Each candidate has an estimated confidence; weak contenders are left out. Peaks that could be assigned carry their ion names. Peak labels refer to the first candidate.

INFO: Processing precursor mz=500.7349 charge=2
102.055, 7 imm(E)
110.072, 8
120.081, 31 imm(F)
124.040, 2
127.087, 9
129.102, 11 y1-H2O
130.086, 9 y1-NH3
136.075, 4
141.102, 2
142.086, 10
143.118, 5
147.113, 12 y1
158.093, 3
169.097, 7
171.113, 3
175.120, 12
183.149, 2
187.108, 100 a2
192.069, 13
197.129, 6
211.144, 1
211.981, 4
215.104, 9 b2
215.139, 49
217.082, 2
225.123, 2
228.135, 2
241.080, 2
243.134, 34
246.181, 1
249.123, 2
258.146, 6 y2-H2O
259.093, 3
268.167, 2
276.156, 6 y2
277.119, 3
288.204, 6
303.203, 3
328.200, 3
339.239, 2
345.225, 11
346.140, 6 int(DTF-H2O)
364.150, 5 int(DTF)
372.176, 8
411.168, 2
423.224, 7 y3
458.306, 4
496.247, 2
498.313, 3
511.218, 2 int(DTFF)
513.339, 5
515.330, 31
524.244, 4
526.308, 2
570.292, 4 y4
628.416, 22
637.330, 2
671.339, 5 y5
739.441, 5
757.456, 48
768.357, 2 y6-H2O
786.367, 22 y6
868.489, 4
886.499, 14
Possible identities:
* DVDTFFEK | confident
Modified residues: none | Chemical formula: C46H65N9O16 | Bonds covered: 6 of 7 | Measured neutral mass: 999.455 Da | Residues whose order the peaks leave open: D1-V2

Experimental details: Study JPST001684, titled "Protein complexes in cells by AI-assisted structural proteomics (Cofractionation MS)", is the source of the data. Sample species: Bacillus subtilis subsp. subtilis str. 168. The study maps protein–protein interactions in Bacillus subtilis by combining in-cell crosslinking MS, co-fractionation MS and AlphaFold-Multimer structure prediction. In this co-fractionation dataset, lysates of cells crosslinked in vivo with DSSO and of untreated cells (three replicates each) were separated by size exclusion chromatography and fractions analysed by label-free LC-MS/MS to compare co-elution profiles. Protease: trypsin. The instrument used was Q Exactive.